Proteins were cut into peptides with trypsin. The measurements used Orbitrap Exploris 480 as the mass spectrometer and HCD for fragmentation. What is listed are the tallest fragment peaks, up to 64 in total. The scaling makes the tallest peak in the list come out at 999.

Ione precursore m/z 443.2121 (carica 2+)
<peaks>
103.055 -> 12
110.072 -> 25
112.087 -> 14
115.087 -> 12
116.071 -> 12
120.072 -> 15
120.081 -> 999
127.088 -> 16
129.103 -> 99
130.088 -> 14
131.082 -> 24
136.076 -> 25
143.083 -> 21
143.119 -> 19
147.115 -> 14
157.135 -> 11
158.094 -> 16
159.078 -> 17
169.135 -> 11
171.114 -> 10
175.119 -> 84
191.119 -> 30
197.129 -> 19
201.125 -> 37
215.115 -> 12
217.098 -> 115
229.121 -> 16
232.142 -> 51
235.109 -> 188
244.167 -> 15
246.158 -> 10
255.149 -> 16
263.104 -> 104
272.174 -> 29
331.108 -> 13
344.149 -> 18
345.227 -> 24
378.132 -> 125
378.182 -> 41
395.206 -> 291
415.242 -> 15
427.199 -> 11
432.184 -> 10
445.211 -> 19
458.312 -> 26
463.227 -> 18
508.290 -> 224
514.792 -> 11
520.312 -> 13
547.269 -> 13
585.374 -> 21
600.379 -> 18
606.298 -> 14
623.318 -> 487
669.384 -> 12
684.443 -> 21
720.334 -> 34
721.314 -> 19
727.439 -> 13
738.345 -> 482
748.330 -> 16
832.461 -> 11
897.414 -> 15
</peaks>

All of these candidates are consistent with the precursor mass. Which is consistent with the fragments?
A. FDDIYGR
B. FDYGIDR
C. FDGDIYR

A, sequence FDDIYGR.

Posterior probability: 99%
What each peak is: 112.087 (immonium R-NH3), 120.081 (immonium F), 136.076 (immonium Y), 158.094 (y1-NH3+), 175.119 (y1+), 201.125 (DI-CO internal), 215.115 (y2-NH3+), 229.121 (DI internal), 232.142 (y2+), 235.109 (a2+), 263.104 (b2+), 344.149 (DDI internal), 378.132 (b3+), 378.182 (y3-NH3+), 395.206 (y3+), 508.290 (y4+), 623.318 (y5+), 720.334 (y6-H2O+), 721.314 (y6-NH3+), 738.345 (y6+)